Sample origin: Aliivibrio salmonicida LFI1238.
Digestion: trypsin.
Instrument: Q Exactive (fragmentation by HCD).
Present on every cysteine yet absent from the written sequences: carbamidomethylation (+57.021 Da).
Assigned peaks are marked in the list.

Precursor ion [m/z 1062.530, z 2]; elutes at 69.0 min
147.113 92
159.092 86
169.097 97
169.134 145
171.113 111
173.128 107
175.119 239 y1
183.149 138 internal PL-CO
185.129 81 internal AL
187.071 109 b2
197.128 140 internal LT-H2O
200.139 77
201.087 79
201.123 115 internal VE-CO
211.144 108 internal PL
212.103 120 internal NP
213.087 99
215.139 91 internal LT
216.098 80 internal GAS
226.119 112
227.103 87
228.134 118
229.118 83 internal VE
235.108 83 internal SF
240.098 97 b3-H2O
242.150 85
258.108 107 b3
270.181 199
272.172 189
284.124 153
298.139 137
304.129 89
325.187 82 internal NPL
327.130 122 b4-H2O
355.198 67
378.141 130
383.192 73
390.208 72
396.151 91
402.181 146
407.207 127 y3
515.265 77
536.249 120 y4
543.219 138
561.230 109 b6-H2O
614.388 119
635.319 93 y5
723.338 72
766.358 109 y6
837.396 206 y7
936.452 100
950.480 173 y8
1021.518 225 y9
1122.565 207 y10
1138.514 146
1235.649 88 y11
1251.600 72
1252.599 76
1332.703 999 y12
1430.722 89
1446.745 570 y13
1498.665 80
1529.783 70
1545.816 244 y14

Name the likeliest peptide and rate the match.
EGASSFVNPLTALAMVETMR
Confidence in the match: 0.99
Runners-up: none in contention